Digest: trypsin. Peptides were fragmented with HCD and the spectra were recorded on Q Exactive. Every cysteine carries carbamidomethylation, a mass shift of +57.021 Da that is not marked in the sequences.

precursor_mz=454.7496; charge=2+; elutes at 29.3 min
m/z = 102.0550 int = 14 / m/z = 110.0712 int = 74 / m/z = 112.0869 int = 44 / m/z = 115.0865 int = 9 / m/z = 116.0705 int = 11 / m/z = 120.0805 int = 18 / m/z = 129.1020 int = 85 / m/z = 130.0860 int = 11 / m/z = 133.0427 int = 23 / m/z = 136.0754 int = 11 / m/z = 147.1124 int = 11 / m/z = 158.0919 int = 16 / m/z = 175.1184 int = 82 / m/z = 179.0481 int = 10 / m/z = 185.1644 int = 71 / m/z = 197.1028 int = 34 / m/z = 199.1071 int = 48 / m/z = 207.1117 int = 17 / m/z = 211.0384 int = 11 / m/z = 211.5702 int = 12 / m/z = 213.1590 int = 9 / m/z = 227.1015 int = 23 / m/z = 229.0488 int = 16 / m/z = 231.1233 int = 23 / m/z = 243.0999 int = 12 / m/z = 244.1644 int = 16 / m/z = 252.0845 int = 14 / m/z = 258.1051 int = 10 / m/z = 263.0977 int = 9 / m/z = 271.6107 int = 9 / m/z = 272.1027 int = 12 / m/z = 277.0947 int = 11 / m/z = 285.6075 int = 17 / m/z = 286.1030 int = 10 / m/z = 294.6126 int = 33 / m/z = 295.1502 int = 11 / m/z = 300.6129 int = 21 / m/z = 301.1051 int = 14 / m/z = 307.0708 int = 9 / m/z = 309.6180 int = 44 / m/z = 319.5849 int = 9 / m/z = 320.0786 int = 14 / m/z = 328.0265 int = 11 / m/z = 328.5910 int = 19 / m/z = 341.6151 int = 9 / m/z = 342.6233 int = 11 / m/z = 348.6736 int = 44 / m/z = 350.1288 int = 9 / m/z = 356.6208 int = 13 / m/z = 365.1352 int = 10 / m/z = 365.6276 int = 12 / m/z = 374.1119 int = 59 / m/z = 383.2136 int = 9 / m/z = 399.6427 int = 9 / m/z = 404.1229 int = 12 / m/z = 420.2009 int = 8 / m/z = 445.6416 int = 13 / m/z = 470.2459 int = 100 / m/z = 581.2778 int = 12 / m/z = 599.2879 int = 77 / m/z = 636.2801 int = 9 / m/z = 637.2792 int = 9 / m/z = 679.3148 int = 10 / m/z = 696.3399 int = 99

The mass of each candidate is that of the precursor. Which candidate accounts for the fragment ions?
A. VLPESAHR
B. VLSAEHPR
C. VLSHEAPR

Option A. Totals of matched b and y ions: 7 for A, 4 for B and 4 for C.

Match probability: 0.99
Fragment ions: 175.1184 is y1; 383.2136 is y3; 470.2459 is y4; 599.2879 is y5; 696.3399 is y6; 348.6736 is y6²⁺; 213.1590 is b2; 158.0919 is y1-NH3; 295.1502 is y2-NH3; 581.2778 is y5-H2O; 679.3148 is y6-NH3; 185.1644 is a2; 199.1071 is int(PE-CO); 227.1015 is int(PE); 102.0550 is E immonium; 110.0712 is H immonium; 112.0869 is R-NH3 immonium